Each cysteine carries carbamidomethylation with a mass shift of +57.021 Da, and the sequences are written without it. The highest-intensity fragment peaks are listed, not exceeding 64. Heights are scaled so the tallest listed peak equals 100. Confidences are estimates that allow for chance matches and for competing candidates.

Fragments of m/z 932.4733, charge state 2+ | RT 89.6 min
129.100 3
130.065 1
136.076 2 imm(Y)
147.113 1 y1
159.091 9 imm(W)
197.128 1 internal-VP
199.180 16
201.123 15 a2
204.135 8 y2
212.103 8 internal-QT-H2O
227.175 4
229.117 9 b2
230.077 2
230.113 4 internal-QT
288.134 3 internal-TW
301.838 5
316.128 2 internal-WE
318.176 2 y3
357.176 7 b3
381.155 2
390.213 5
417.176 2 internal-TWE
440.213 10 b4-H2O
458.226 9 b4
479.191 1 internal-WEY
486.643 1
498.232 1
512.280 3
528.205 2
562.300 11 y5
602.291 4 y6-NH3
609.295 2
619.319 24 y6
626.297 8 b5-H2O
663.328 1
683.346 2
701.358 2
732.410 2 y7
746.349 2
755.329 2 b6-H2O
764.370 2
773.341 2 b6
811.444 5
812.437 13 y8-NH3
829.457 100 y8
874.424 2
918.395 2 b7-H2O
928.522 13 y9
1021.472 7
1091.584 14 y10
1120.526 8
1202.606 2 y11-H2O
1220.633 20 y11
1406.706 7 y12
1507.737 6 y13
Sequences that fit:
1) DIQTWEYVPLGPFNGK | highly likely
Mods: none
Monoisotopic mass: 1862.9203 Da
Mass error: +6.3 ppm
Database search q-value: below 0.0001
Source protein: Fumarylacetoacetase (SMACR_03257, A0A8S9A425)
Protein positions: 251-266
Observed mass: 1862.932 Da

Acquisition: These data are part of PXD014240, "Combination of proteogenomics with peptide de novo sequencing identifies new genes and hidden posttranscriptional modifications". Source organism: Sordaria macrospora. Conditions of this sample: strain: R19027 (wild type); genotype: wild type; genome: PRJNA391581; material: mycelium; time: 7 days; medium: BMM liquid medium; method: trypsin digestion, pH 8. The sample was digested using trypsin.